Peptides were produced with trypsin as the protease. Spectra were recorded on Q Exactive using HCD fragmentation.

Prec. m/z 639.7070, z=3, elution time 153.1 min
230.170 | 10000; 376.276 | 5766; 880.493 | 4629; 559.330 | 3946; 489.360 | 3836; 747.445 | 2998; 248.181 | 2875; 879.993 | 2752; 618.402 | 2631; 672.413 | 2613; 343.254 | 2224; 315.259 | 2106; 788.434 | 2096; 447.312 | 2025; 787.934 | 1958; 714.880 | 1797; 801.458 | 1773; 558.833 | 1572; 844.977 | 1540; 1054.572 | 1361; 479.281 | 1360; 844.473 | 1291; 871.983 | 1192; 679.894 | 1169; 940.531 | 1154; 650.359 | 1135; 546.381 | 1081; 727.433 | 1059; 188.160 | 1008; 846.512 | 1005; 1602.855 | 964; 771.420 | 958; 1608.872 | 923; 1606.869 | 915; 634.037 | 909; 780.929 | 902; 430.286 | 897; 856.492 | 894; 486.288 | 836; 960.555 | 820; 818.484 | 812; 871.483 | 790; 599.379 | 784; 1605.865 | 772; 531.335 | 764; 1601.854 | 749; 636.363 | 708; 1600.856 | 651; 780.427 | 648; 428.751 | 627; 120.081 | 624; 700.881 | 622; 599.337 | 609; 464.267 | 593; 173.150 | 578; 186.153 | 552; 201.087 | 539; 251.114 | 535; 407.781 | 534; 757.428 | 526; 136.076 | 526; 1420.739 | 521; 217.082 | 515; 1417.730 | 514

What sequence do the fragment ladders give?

Taking the precursor at m/z 639.7070 with its charge of 3+, we get a neutral mass of 1916.099 Da.

From a start of water plus a proton (19.018), the y ions read from the C-terminal end:
y1 376.276: +357.258 = K(+229.16)
y2 489.360: +113.084 = L/I
y3 618.402: +129.042 = E
y4 747.445: +129.043 = E
y5 846.512: +99.067 = V
y6 960.555: +114.043 = N
From the last y ion to the whole peptide (MH+): 956.55 = an unassigned stretch

From a start of one proton (1.007), the b ions read from the N-terminal end:
b1 343.254: +342.247 = L/I with the terminal +229.16
b2 430.286: +87.032 = S
b3 559.330: +129.044 = E
b4 672.413: +113.083 = L/I
b5 801.458: +129.045 = E

Joining the ladders at b 801.458 and y 960.555: 156.10 = R

The matching sequence is [+229.1629]-ISELERNVEELK[+229.1629], which has a calculated mass of 1916.098 Da. Telling L from I takes more than these masses.

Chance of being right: 99%
Annotation:
217.082: internal SE
230.170: tag ion
315.259: a1
343.254: b1
376.276: y1
430.286: b2
479.281: b6++
489.360: y2
531.335: a3
558.833: y7++
559.330: b3
618.402: y3
634.037: precursor-NH3+++
650.359: b9++
672.413: b4
679.894: y9++
714.880: b10++
747.445: y4
771.420: b11++
787.934: y11++
788.434: y11++ isotope
801.458: b5
846.512: y5
940.531: b6-NH3
960.555: y6
1054.572: b7-NH3